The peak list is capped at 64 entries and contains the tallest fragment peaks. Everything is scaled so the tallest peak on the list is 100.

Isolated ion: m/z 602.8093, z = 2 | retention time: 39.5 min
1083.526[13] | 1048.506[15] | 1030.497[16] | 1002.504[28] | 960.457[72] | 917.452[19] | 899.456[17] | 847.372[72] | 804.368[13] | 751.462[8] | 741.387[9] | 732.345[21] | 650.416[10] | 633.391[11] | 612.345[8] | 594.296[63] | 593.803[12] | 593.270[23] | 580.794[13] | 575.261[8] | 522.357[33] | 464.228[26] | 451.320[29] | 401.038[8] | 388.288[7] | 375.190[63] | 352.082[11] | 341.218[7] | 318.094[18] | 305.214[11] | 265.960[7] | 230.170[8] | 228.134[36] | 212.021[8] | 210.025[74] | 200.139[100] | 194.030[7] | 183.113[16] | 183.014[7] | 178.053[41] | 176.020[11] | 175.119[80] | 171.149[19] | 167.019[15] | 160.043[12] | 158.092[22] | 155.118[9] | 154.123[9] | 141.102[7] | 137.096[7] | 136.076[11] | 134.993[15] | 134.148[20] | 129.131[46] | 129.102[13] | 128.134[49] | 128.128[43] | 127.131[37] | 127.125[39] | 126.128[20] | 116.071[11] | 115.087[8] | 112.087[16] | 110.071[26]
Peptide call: NLIDRETGMR (0.99)
Modified residues: none
Elemental formula: C48H85N17O17S
Theoretical neutral mass: 1203.6030 Da
Error: +0.9 ppm
Intensity explained: 46%
From protein: Desmoplakin (Dsp, E9Q557)
Location: 2126-2135
Protein's organism: Mus musculus
Order not fixed by the main ion series: N1-L2, T7-G8
Peak assignments: 112.09 immonium R-NH3 | 158.09 y1-NH3 | 175.12 y1 | 200.14 a2 | 228.13 b2 | 341.22 b3 | 375.19 y6++ | 464.23 y4 | 575.26 y5-H2O | 593.27 y5 | 593.80 precursor-H2O++ | 594.30 precursor-NH3++ | 612.35 b5 | 732.35 y6-NH3 | 741.39 b6 | 847.37 y7-NH3 | 899.46 b8 | 960.46 y8-NH3 | 1002.50 a9 | 1030.50 b9

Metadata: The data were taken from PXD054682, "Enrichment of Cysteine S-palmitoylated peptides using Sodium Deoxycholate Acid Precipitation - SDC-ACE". Species listed for the study: Acyrthosiphon pisum and Mus musculus. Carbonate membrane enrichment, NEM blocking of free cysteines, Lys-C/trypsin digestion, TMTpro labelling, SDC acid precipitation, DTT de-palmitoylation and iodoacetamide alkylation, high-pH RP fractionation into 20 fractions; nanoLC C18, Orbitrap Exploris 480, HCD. Sample details: material: tissue membrane protein fraction (pooled TMT mix of six tissues); tmt channels: kidney, heart, brain, liver, brown adipose tissue, white adipose tissue (2 replicates each), tissue mixture; extract: SDC-ACE enriched de-palmitoylated peptides; method: TMTpro labelling, high pH RP fractionation, Orbitrap Exploris 480, HCD; fraction: high pH fraction 01. Proteins were digested with trypsin. Fragmented using HCD.